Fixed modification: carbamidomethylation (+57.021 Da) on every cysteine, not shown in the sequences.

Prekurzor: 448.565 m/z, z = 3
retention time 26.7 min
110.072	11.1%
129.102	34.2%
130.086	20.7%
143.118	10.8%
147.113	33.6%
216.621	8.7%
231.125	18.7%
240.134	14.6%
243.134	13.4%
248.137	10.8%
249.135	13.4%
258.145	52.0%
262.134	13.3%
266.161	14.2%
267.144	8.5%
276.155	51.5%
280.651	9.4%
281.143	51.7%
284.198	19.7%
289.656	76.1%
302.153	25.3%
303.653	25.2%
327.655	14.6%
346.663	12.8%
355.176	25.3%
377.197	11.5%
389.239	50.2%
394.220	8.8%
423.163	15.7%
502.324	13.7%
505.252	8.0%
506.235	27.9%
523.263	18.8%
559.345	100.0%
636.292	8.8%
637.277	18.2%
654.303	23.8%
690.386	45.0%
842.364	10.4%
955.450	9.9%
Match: KHQEMMGLIEK [firm, 99%]
Monoisotopic mass: 1342.6737 Da; Matched intensity: 70%; Measured neutral mass: 1342.673 Da; Order not fixed by the main ion series: K1-H2
Peak annotations:
110.072	11.1% = H immonium
129.102	34.2% = y1-H2O+
130.086	20.7% = y1-NH3+
143.118	10.8% = n/a
147.113	33.6% = y1+
216.621	8.7% = n/a
231.125	18.7% = n/a
240.134	14.6% = n/a
243.134	13.4% = IE internal
248.137	10.8% = n/a
249.135	13.4% = b2-NH3+
258.145	52.0% = y2-H2O+
262.134	13.3% = b4++
266.161	14.2% = b2+
267.144	8.5% = n/a
276.155	51.5% = y2+
280.651	9.4% = n/a
281.143	51.7% = n/a
284.198	19.7% = GLI internal
289.656	76.1% = n/a
302.153	25.3% = MGL internal
303.653	25.2% = n/a
327.655	14.6% = b5++
346.663	12.8% = n/a
355.176	25.3% = n/a
377.197	11.5% = b3-NH3+
389.239	50.2% = y3+
394.220	8.8% = b3+
423.163	15.7% = n/a
502.324	13.7% = y4+
505.252	8.0% = b4-H2O+
506.235	27.9% = b4-NH3+
523.263	18.8% = b4+
559.345	100.0% = y5+
636.292	8.8% = b5-H2O+
637.277	18.2% = b5-NH3+
654.303	23.8% = b5+
690.386	45.0% = y6+
842.364	10.4% = b7+
955.450	9.9% = b8+

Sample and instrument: Sample details: run type: standard. Fragmentation technique: HCD. Origin: chemical peptide synthesis.